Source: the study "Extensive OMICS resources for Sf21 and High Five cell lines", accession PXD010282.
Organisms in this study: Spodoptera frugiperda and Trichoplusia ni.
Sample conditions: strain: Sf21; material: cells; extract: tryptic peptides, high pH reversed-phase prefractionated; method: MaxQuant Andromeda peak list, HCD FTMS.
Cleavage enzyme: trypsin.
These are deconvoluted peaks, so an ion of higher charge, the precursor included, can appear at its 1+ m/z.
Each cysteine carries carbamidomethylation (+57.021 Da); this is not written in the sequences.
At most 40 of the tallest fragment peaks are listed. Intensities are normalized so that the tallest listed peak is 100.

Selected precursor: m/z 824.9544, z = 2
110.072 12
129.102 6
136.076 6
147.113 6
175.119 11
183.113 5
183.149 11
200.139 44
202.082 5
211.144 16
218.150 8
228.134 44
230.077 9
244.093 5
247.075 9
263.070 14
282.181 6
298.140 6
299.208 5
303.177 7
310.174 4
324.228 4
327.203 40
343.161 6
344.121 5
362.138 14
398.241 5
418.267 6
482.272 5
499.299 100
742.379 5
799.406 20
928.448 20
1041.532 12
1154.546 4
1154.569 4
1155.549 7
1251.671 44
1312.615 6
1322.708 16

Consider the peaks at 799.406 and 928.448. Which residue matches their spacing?
Observed 129.042, residue mass 129.043, matched to glutamate (E).

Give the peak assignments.
175.12  y1
499.30  y4
742.38  y7
799.41  y8
928.45  y9
1041.53  y10
1251.67  y12
1322.71  y13
228.13  b2
327.20  b3
398.24  b4
482.27  y4-NH3
310.17  b3-NH3
200.14  a2
299.21  a3
183.15  int PL-CO
211.14  int PL
244.09  int EGG
282.18  int APL
324.23  int PLI

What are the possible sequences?
NLVAPLIEGGADPNIR
Reliability: 0.99
Lower-ranked matches: none found

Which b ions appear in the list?
b2, b3 and b4.

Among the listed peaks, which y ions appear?
y1, y4, y7, y8, y9, y10, y12 and y13.